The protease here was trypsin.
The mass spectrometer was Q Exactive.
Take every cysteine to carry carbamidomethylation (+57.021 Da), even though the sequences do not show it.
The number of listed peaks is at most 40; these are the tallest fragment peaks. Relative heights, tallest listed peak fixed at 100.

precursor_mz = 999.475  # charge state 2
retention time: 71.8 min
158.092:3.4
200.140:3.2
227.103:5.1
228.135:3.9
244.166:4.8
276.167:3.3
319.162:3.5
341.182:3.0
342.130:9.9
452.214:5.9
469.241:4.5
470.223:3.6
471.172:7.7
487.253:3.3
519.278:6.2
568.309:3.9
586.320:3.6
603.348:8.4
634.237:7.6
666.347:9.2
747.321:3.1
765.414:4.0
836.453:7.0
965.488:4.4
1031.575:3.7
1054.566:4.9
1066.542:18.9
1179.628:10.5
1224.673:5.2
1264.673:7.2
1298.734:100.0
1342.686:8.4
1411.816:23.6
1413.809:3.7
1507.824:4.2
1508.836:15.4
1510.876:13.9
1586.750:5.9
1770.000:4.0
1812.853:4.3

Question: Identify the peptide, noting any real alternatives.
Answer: NAPEDEYITEAVFSLDGK
Confidence in the match: 99%

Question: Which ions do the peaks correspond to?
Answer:
ion	m/z
y10	1066.542
y11	1179.628
int(PED)	342.130
y6	666.347
y12	1342.686
int(PEDE)	471.172
int(PEDEY)	634.237
y8	836.453
y5	519.278
y14	1586.750
y9	965.488
y16	1812.853
y7	765.414
y3	319.162
a2	158.092
int(PEDEYI)	747.321
Apparently also in the isolation window: QVTSAVLPAVVTLDVVETR (2+, m/z 999.07): b2 228.135, y2 276.167, b5 487.253, b6 586.320, y5 603.348, y9 1031.575, y12 1298.734, y13 1411.816, y14 1510.876, y17 1770.000